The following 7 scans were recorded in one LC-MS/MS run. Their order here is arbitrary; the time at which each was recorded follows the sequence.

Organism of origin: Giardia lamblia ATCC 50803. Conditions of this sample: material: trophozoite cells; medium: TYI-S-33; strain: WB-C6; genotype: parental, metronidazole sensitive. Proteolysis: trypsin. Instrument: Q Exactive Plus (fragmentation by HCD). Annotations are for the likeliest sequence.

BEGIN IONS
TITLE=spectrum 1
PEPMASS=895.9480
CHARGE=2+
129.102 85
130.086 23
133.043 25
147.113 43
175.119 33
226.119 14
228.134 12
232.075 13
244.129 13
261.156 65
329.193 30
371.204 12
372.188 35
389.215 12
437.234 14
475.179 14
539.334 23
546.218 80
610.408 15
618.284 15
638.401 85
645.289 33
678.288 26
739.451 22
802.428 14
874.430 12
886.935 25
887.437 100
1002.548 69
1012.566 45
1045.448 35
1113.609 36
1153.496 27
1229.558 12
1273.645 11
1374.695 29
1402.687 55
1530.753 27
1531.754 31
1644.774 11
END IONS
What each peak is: 147.113 y1 +K; 261.156 y2 +N; 389.215 y3 +Q; 678.288 y5 +C[+57.0215]E; 1153.496 y9; 329.193 b3 +RAT; 539.334 b5 +PL; 638.401 b6 +V; 739.451 b7 +T; 1012.566 b9 +C[+57.0215]L; 1113.609 b10 +T; 1273.645 b11 +C[+57.0215]; 1402.687 b12 +E; 1530.753 b13 +Q; 1644.774 b14 +N; 129.102 y1-H2O; 130.086 y1-NH3; 244.129 y2-NH3; 371.204 y3-H2O; 372.188 y3-NH3; 610.408 a6; 1374.695 a12; 886.935 p-H2O++; 887.437 p-NH3++; 133.043 immonium C(cam); 1531.754 b13 isotope
Leading candidate: RATPLVTC[+57.0215]LTC[+57.0215]EQNK, 99%
RT: 45.1 min

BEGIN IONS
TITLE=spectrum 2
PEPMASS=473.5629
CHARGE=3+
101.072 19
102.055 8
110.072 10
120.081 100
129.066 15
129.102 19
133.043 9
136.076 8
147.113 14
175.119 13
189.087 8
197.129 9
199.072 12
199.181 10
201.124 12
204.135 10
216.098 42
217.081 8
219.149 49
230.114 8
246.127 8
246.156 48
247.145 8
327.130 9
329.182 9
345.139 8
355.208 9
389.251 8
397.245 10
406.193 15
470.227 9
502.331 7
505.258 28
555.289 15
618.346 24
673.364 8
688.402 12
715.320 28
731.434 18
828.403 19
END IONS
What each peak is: 147.113 y1 +K; 355.208 y3 +HA; 555.289 y5 +AE; 715.320 y6 +C[+57.0215]; 828.403 y7 +L; 247.145 b2 +FV; 129.102 y1-H2O; 201.124 y2-NH3; 406.193 y7-NH3++; 219.149 a2; 189.087 DT-CO internal; 199.072 DT-H2O internal; 217.081 DT internal; 230.114 TQ internal; 327.130 DTQ-H2O internal; 345.139 DTQ internal; 101.072 immonium Q; 102.055 immonium E; 110.072 immonium H; 120.081 immonium F; 133.043 immonium C(cam)
Leading candidate: FVDTQLC[+57.0215]AEHAK, 99%
RT: 34.5 min

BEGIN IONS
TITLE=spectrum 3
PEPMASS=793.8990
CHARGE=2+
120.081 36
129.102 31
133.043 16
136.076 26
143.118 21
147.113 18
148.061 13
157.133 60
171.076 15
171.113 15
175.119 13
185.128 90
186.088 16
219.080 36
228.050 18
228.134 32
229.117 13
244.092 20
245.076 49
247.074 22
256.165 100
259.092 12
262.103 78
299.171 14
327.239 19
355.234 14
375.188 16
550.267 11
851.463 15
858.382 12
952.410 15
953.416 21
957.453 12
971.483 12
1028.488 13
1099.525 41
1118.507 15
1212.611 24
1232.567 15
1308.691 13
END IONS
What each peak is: 148.061 y1 +E; 262.103 y2 +N; 375.188 y3 +L; 1232.567 y10; 185.128 b2 +AL; 256.165 b3 +A; 355.234 b4 +V; 1099.525 b10; 550.267 b10++; 1212.611 b11 +I; 244.092 y2-H2O; 245.076 y2-NH3; 157.133 a2; 327.239 a4; 143.118 AV-CO internal; 171.113 AV internal; 228.134 LN internal; 229.117 VE internal
Leading candidate: ALAVEDEKNEILNE, 99%
RT: 63.3 min

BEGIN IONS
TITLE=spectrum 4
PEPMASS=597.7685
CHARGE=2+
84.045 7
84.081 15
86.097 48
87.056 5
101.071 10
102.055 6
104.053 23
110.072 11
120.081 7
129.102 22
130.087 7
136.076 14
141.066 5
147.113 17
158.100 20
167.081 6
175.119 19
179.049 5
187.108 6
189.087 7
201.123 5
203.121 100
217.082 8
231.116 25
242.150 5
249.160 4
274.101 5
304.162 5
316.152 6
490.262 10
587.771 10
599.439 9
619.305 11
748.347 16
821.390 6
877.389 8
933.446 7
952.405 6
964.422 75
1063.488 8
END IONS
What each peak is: 175.119 y1 +R; 304.162 y2 +E; 490.262 y4 +SV; 619.305 y5 +E; 748.347 y6 +E; 877.389 y7 +E; 964.422 y8 +S; 1063.488 y9 +V; 231.116 b2 +MV; 203.121 a2; 187.108 VS internal; 189.087 SE-CO internal; 217.082 SE internal; 316.152 VSE internal; 84.045 immonium E-H2O; 102.055 immonium E; 104.053 immonium M
Leading candidate: MVSEEESVER, 99%
RT: 27.4 min

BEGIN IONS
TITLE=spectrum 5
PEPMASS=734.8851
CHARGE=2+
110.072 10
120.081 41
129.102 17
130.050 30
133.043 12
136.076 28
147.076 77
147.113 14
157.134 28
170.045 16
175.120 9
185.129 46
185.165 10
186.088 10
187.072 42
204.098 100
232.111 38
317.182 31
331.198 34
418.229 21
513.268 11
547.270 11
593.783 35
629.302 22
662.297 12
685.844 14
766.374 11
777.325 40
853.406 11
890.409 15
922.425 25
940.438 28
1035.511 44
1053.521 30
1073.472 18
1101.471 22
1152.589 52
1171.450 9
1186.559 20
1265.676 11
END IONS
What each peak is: 147.076 y1 +Q; 204.098 y2 +G; 317.182 y3 +I; 185.129 b2 +LA; 766.374 b7; 853.406 b8 +S; 940.438 b9 +S; 1053.521 b10 +I; 1152.589 b11 +V; 1265.676 b12 +I; 130.050 y1-NH3; 186.088 y2-H2O; 187.072 y2-NH3; 922.425 b9-H2O; 1035.511 b10-H2O; 157.134 a2; 110.072 immonium H
Leading candidate: LASLHDESSIVIGQ, 99%
RT: 64.7 min

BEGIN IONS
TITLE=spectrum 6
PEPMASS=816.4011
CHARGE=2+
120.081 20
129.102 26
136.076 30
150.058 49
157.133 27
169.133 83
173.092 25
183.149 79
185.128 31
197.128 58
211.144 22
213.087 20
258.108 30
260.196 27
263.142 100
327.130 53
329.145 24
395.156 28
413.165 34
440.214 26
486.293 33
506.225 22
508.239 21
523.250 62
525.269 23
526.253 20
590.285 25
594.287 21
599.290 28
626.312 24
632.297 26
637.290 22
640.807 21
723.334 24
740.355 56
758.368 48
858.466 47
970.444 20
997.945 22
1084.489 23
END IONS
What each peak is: 150.058 y1 +M; 263.142 y2 +L; 258.108 b2 +QE; 329.145 b3 +A; 758.368 b7; 970.444 b9 +PD; 1084.489 b10 +N; 413.165 b4-NH3; 525.269 b5-H2O; 526.253 b5-NH3; 626.312 b6-H2O; 740.355 b7-H2O; 327.130 NPD internal; 440.214 PDNL internal
Leading candidate: QEATLTNPDNLTALM, 99%
RT: 97.5 min

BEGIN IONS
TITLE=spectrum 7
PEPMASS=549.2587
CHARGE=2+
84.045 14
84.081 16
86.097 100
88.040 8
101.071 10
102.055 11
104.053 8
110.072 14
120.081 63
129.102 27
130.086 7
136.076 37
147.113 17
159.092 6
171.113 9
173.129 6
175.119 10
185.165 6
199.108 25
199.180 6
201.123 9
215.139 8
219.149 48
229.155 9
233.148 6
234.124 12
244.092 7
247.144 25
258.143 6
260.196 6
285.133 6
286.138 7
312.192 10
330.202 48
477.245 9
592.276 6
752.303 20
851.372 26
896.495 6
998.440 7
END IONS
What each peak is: 147.113 y1 +K; 477.245 y4 +SGW; 592.276 y5 +D; 752.303 y6 +C[+57.0215]; 851.372 y7 +V; 998.440 y8 +F; 247.144 b2 +VF; 129.102 y1-H2O; 130.086 y1-NH3; 219.149 a2; 84.081 immonium K-NH3; 88.040 immonium D; 120.081 immonium F; 159.092 immonium W
Leading candidate: VFVC[+57.0215]DSGWK, 99%
RT: 53.8 min